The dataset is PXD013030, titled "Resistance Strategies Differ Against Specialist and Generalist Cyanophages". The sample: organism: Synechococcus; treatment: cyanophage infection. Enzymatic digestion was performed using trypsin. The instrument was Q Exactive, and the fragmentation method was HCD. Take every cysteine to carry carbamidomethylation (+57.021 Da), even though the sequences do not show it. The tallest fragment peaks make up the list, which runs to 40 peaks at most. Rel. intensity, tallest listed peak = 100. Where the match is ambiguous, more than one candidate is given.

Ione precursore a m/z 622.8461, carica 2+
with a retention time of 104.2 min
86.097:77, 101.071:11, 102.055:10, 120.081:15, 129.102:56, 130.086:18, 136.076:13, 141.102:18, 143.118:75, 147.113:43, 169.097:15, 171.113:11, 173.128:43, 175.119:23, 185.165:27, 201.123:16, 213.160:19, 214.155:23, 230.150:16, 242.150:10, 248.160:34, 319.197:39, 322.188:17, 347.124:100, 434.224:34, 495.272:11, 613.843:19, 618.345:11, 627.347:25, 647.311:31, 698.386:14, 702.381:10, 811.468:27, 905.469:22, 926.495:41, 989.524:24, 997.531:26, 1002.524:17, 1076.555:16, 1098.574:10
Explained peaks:
147.11 y1
248.16 y2
319.20 y3
434.22 y4
618.35 y6
627.35 b5
698.39 b6
811.47 b7
926.50 b8
997.53 b9
1098.57 b10
129.10 y1-H2O
130.09 y1-NH3
230.15 y2-H2O
613.84 p-H2O++
86.10 immonium L/I
102.06 immonium E
What it could be:
  LRLEDAIN(+0.98)ATK [80%]
  LRIEDALN(+0.98)ATK [15%]
Neutral mass: 1243.678 Da